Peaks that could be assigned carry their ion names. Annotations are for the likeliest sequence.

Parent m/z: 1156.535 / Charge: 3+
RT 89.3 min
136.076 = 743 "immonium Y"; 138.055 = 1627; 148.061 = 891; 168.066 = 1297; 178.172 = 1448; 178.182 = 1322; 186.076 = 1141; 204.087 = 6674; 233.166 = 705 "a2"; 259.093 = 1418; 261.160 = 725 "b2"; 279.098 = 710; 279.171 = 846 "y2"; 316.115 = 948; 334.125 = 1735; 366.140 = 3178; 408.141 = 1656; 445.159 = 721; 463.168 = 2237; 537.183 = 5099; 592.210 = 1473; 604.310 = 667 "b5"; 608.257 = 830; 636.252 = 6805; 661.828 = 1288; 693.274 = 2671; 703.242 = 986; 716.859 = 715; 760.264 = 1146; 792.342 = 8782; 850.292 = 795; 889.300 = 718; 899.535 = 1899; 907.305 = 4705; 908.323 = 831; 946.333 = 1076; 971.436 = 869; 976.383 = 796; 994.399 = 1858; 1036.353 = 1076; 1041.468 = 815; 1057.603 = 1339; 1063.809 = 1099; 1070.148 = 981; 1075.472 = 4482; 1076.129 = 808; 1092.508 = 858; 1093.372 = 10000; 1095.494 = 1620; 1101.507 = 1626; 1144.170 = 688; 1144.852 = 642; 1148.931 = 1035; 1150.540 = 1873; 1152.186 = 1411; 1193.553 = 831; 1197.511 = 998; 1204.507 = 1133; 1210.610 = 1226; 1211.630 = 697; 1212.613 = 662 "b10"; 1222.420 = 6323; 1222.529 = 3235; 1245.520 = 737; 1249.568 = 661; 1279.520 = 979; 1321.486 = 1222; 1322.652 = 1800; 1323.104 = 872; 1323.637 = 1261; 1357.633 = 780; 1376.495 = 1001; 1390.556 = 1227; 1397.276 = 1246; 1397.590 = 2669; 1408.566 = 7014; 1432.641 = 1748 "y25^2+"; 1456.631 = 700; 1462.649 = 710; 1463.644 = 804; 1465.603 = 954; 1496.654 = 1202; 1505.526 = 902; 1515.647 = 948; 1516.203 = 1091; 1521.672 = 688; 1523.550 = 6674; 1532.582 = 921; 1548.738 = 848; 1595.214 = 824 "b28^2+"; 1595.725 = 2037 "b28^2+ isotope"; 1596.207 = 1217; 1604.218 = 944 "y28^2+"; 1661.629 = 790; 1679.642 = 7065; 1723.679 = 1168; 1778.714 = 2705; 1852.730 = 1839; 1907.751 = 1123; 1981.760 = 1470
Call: LFSQQGYFLQMHPDGTIDGTKDENSDYTLF
Est. probability: 60%
Lower-ranked matches: something unlisted (confidence 40%)

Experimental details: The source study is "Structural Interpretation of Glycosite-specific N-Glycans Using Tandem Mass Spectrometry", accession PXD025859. The sample: organism: Mus musculus; material: brain; treatment: untreated; extract: MAX glycopeptide enrichment. Cleavage enzyme: trypsin. Peptides were fragmented with HCD and the spectra were recorded on Orbitrap Fusion Lumos.